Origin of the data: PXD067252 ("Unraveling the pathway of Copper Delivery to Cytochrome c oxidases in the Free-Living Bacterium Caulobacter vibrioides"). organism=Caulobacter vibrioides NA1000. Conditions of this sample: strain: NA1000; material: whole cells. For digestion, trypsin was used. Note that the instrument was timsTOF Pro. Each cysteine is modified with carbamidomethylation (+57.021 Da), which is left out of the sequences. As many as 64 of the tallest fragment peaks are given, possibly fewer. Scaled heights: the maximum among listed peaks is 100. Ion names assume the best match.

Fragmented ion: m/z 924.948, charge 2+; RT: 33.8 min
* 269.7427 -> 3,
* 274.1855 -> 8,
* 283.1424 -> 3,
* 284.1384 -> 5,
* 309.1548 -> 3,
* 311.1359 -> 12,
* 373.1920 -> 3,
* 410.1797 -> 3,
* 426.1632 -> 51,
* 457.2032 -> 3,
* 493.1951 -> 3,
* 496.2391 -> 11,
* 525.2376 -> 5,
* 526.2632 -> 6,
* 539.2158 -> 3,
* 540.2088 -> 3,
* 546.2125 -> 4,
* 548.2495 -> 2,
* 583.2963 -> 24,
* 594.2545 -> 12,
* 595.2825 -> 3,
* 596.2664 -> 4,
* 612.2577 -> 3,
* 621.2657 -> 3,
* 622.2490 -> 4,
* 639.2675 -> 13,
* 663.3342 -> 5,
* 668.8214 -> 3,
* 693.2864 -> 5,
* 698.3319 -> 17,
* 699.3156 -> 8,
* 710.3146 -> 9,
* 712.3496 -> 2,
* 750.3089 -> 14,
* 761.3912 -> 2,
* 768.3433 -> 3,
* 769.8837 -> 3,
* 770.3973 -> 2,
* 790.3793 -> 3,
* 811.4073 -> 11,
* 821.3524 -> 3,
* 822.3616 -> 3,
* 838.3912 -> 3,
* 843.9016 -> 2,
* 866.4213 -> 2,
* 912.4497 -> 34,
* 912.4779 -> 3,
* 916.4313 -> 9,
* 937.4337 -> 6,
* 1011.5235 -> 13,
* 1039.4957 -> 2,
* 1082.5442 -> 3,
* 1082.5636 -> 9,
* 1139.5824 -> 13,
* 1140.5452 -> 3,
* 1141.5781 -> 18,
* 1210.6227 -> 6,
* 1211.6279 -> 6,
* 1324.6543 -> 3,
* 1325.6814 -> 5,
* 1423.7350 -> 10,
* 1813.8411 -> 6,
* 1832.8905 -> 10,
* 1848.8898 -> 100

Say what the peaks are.
y2 = 274.1855, y4 = 526.2632, y5 = 583.2963, y6 = 698.3319, y7 = 811.4073, y8 = 912.4497, y9 = 1011.5235, y10 = 1082.5636, y11 = 1139.5824, y12 = 1210.6227, y13 = 1324.6543, y14 = 1423.7350, y15²⁺ = 769.8837, b2 = 311.1359, b3 = 426.1632, b4 = 525.2376, b5 = 639.2675, b6 = 710.3146, b9 = 937.4337, b5-H2O = 621.2657, b5-NH3 = 622.2490, b6-NH3 = 693.2864, b7-NH3 = 750.3089, b8-NH3 = 821.3524, a2 = 283.1424, p-NH3²⁺ = 916.4313, p = 1848.8898, y12+i = 1211.6279

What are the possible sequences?
FYDVNAGAVTIDGHDVR
Est. probability: 99%

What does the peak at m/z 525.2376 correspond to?
Peak m/z 525.2376 -> b4: the first 4 residues (FYDV), charge 1+.

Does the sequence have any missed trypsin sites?
No missed sites.

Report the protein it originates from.
Phospholipid-lipopolysaccharide ABC transporter (CCNA_00307, A0A0H3C504), residues 406 to 422.